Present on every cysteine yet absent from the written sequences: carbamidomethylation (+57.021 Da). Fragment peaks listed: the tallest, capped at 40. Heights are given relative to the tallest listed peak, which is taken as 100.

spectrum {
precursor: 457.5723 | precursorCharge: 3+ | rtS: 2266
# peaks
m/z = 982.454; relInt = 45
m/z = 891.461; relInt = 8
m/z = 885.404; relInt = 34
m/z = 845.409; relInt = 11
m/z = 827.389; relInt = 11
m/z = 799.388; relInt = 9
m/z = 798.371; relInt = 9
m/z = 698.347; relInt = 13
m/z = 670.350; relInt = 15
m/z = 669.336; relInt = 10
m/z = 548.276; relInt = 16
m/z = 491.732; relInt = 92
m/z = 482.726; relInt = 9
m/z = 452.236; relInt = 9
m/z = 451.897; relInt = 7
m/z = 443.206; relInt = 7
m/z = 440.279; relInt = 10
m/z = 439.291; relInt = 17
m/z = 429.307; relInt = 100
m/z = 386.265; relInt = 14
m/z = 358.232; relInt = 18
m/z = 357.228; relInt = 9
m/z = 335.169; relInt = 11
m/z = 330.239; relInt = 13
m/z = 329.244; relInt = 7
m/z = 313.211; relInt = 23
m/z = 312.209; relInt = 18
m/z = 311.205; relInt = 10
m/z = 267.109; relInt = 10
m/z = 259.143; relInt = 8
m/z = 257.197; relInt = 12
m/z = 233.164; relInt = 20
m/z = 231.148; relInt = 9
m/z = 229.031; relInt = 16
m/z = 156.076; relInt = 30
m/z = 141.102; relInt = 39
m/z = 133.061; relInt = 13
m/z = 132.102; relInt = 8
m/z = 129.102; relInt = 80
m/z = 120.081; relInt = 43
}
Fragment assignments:
156.076 y1 +H
669.336 y5
335.169 y5++
798.371 y6 +E
885.404 y7 +S
443.206 y7++
982.454 y8 +P
491.732 y8++
548.276 y9++ +L
267.109 y2-H2O
482.726 y8-H2O++
259.143 b2-NH3
451.897 p-NH3+++
698.347 int. PSELRD
120.081 Imm-F
Interpretation: KFLPSELRDEH
How sure: near certain
Could also be: nothing close
Modifications: none
Intensity explained: 41%
Bonds covered: 6 of 10
Protein: Talin-1 (TLN1, Q9Y490)
Protein positions: 2531-2541
Taxon: Homo sapiens
Residues whose order the peaks leave open: K1-F2, L7-E10

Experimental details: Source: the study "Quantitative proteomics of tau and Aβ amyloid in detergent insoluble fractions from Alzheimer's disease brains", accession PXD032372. Organism(s): Homo sapiens. Sample details: material: frontal cortex; clinical group: Alzheimer's disease. Protease used: Lys-N. Acquisition details: instrument Orbitrap Eclipse, fragmentation HCD.